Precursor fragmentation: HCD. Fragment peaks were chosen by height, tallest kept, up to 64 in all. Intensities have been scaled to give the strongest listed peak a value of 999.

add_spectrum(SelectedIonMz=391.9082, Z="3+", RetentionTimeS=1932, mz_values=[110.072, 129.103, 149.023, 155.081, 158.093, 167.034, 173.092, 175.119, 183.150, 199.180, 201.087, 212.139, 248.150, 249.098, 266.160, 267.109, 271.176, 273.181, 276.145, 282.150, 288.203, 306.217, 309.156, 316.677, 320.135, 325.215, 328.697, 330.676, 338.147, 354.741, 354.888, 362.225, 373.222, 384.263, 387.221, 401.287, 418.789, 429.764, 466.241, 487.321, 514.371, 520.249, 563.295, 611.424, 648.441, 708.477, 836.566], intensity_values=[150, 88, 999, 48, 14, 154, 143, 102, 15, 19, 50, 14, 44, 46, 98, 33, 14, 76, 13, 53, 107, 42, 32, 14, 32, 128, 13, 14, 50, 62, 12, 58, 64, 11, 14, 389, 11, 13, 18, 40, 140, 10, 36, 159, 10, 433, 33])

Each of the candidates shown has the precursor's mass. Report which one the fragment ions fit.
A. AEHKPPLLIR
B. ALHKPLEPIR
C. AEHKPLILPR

Candidate A.

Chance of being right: 99%
Peak identities:
- y1, 175.119
- y2, 288.203
- y3, 401.287
- y4, 514.371
- y5, 611.424
- y5(2+), 306.217
- y6, 708.477
- y6(2+), 354.741
- y7, 836.566
- y7(2+), 418.789
- y8(2+), 487.321
- y8(3+), 325.215
- b2, 201.087
- b3, 338.147
- b4, 466.241
- b5, 563.295
- b5(2+), 282.150
- b6(2+), 330.676
- b7(2+), 387.221
- y1-17, 158.093
- y2-17, 271.176
- y3-17, 384.263
- b3-18, 320.135
- a2, 173.092
- EH-18 internal, 249.098
- HK internal, 266.160
- EH internal, 267.109
- H immonium, 110.072